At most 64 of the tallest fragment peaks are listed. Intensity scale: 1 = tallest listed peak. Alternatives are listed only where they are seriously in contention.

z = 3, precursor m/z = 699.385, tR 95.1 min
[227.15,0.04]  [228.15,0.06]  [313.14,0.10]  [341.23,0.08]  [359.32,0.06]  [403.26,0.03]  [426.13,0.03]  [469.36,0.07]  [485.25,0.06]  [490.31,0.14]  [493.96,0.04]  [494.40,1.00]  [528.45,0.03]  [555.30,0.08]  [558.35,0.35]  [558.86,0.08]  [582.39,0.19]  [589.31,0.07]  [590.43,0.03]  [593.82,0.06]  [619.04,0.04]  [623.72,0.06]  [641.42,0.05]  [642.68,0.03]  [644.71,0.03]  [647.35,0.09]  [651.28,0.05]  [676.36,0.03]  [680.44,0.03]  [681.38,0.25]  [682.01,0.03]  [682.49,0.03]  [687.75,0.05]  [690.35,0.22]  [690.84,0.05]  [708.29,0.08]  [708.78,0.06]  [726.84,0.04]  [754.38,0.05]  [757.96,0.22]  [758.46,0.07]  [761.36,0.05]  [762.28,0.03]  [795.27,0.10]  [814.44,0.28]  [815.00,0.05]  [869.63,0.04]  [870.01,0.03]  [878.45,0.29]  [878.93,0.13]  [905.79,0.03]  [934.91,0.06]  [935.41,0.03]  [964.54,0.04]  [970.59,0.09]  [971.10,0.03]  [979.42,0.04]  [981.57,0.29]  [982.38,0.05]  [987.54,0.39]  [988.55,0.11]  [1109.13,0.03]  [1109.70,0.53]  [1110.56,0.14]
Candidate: GVALQLVNDAKPEATVMALR, probability 0.99
Formula: C91H158N26O28S
Calculated monoisotopic mass: 2095.1460 Da
Taxon: Prymnesium parvum
Precursor neutral mass: 2095.133 Da
Explained peaks: 228.15 -> b3, 341.23 -> b4 or y3-H2O, 359.32 -> y3, 469.36 -> b5, 490.31 -> y4, 494.40 -> y9^2, 555.30 -> b11^2, 558.35 -> y10^2, 582.39 -> b6, 589.31 -> y5, 590.43 -> y5 isotope, 593.82 -> y11^2, 647.35 -> y18^3, 651.28 -> y12^2, 681.38 -> b7, 690.35 -> y6, 708.29 -> y13^2, 757.96 -> y14^2, 761.36 -> y7, 762.28 -> y7 isotope, 814.44 -> y15^2, 878.45 -> y16^2, 964.54 -> b10-NH3, 970.59 -> y18^2, 981.57 -> b10, 982.38 -> b10 isotope, 987.54 -> y9, 988.55 -> y9 isotope, 1109.70 -> b11, 1110.56 -> b11 isotope

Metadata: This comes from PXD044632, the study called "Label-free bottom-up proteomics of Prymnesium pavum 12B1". Organism(s): Prymnesium parvum. Conditions of this sample: strain: 12B1; material: lyophilized cell pellet; extract: tryptic peptides (urea/SDS lysate). Digestion protease: trypsin. The peptide ions were fragmented by CID; the mass spectrometer was Orbitrap Fusion. The fragment scans are low resolution (about ±0.5 m/z).